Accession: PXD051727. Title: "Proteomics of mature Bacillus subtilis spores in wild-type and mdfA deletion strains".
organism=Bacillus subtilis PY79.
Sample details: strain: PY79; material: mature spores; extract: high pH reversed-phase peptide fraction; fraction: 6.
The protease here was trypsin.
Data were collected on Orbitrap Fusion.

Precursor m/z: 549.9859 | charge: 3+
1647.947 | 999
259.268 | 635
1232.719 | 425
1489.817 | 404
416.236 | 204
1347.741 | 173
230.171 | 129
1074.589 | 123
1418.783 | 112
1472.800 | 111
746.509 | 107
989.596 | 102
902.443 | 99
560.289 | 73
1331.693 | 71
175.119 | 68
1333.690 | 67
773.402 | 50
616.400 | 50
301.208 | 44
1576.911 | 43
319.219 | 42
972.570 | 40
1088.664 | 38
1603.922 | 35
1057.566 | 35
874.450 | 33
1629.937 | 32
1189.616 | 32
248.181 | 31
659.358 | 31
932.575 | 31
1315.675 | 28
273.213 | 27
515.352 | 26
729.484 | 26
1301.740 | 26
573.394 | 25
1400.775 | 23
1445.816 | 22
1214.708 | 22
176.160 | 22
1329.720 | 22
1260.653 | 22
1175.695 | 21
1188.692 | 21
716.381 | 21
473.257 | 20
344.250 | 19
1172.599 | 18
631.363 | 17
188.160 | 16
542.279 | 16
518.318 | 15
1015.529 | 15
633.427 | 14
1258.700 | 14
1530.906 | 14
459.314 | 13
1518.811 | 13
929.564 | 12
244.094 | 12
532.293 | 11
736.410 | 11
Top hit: [TMT6plex]-AN[Deamidated]GSVGGEITK[TMT6plex]R
Certainty: 99%
Mods: a TMT 6/10/11-plex tag on the N-terminus, deamidation on N2 and a TMT 6/10/11-plex tag on K11
Molecular formula: C64[13C]8H124N18[15N]2O23
Matched intensity: 58%
Bond coverage: 10 of 11
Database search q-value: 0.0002
Neutral mass: 1646.936 Da
Interpreted peaks:
- 1647.947: precursor+
- 1232.719: y10+
- 416.236: b2+
- 1347.741: y11+
- 230.171: tag ion
- 746.509: y4+
- 989.596: y7+
- 902.443: b8+
- 560.289: b4+
- 175.119: y1+
- 773.402: b7+
- 616.400: y3-NH3+
- 301.208: b1+
- 972.570: y7-NH3+
- 1088.664: y8+
- 874.450: a8+
- 659.358: b5+
- 932.575: y6+
- 273.213: a1+
- 515.352: y2-NH3+
- 729.484: y4-NH3+
- 1214.708: y10-H2O+
- 1175.695: y9+
- 716.381: b6+
- 473.257: b3+
- 631.363: a5+
- 542.279: b4-H2O+
- 1015.529: b9+
- 633.427: y3+
- 244.094: internal GGE
- 532.293: a4+